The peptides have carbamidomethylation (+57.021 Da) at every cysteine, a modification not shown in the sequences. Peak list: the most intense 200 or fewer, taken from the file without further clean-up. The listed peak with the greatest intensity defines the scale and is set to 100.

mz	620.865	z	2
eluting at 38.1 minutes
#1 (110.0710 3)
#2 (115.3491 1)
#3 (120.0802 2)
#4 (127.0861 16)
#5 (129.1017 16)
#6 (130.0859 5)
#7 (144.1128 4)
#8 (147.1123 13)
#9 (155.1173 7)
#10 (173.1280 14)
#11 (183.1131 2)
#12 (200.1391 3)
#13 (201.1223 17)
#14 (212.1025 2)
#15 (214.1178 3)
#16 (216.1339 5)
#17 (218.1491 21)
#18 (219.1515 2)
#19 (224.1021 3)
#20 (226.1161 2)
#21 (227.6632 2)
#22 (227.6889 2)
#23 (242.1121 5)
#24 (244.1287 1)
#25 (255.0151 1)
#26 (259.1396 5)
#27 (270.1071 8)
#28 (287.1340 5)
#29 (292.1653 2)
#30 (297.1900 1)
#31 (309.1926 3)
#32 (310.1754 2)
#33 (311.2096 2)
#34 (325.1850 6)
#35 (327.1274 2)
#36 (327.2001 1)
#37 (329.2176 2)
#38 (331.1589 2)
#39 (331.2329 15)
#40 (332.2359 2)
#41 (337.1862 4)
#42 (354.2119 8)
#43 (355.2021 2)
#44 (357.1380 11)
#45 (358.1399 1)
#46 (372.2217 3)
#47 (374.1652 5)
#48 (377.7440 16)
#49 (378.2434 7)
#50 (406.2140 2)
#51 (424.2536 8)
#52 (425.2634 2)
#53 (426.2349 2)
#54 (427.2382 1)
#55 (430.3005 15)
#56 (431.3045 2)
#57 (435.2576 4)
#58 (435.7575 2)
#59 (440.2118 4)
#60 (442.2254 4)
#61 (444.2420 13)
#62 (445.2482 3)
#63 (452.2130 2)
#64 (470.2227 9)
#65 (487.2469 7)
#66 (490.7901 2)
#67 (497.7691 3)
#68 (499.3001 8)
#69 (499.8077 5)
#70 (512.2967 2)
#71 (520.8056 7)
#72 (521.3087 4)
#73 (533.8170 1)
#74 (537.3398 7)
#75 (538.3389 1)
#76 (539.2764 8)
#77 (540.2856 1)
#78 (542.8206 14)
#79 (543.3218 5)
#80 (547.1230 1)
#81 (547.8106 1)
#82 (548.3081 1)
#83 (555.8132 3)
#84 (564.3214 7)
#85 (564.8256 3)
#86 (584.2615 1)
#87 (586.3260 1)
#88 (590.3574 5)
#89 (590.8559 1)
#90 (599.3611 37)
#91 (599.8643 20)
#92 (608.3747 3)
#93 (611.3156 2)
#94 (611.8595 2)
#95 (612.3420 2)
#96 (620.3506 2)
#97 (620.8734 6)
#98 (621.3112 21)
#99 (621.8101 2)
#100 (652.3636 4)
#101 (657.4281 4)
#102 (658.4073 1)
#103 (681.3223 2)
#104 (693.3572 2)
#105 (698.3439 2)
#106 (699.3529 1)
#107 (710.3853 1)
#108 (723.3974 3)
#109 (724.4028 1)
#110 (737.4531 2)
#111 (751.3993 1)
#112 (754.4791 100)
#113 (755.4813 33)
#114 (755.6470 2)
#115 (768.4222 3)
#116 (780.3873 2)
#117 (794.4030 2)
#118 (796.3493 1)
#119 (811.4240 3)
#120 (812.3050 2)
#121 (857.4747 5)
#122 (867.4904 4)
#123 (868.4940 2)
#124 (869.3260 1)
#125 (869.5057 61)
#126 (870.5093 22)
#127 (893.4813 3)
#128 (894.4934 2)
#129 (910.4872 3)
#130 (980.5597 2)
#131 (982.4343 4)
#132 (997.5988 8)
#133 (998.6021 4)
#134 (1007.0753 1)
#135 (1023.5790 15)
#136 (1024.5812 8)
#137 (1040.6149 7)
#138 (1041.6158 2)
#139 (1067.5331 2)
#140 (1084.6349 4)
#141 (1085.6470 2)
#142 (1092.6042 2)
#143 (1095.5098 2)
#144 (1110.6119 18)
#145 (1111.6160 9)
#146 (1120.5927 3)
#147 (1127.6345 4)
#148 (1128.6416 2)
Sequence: [Carbamyl]-LSKDPNIVIAK (confidence 50%) or LSK[Carbamyl]DPNIVIAK (confidence 30%)
Positional isomers that this scan does not fully resolve.
Observed mass: 1239.715 Da
Annotated peaks for the first candidate: 129.10 a1 | 130.09 y1-NH3 | 147.11 y1 | 200.14 y2-H2O | 201.12 y2-NH3 | 212.10 internal-PN | 216.13 a2 | 218.15 y2 | 219.15 y2 iso1 | 226.12 b2-H2O | 244.13 b2 | 325.19 internal-PNI | 327.13 internal-DPN | 327.20 internal-NIV | 329.22 y6 2+ | 331.16 internal-SKD | 331.23 y3 | 332.24 y3 iso1 | 354.21 b3-H2O | 372.22 b3 | 377.74 y7 2+ | 378.24 y7 2+ iso1 | 406.21 b7 2+ | 424.25 internal-PNIV | 430.30 y4 | 431.30 y4 iso1 | 435.26 y8 2+ | 435.76 y8 2+ iso1 | 440.21 internal-DPNI | 470.22 b4-NH3 | 487.25 b4 | 490.79 y9-NH3 2+ | 499.30 y9 2+ | 512.30 b9 2+ | 533.82 y10-H2O 2+ | 537.34 internal-PNIVI | 538.34 internal-PNIVI iso1 | 542.82 y10 2+ | 543.32 y10 2+ iso1 | 547.81 b10 2+ | 548.31 b10 2+ iso1 | 608.37 internal-PNIVIA | 611.86 parent-H2O 2+ | 657.43 y6 | 681.32 b6-NH3 | 698.34 b6 | 699.35 b6 iso1 | 737.45 y7-NH3 | 754.48 y7 | 755.48 y7 iso1 | 794.40 b7-NH3 | 811.42 b7 | 869.51 y8 | 870.51 y8 iso1 | 910.49 b8 | 997.60 y9 | 998.60 y9 iso1 | 1023.58 b9 | 1024.58 b9 iso1 | 1084.63 y10 | 1085.65 y10 iso1

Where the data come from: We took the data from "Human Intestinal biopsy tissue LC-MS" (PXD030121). organism=Homo sapiens. Sample conditions: material: colon biopsy tissue; clinical group: severe ulcerative colitis; treatment: none (no infliximab history). The proteins underwent trypsin digestion. The mass spectrometer used was Orbitrap Exploris 480, with HCD as the fragmentation method.